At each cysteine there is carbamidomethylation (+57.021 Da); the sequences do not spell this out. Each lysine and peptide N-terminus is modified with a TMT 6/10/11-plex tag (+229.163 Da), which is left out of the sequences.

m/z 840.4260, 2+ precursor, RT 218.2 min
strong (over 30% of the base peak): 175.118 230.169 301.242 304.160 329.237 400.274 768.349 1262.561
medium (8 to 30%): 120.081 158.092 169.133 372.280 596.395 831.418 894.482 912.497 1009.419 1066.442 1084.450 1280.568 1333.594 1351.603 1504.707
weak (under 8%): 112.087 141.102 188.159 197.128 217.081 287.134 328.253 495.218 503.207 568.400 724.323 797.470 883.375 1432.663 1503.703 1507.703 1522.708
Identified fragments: no ion series assigned
Peptide matches: no peptide assigned

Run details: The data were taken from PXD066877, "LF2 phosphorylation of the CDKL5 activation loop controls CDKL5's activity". Source species: Chlamydomonas reinhardtii. The study asks how the kinase CDKL5 (LF5) is activated by LF2 and how its loss changes cilia in Chlamydomonas. Purified flagella from wild type and lf5 mutant cells, along with CDKL5 mutant and rescued strains, were compared by TMT-labelled proteomics and phosphoproteomics. Each run holds a TMT mix of several strains. Sample details: method: TMT 6-plex, Q Exactive Plus. Proteolysis was carried out with trypsin. Ions fragmented via HCD.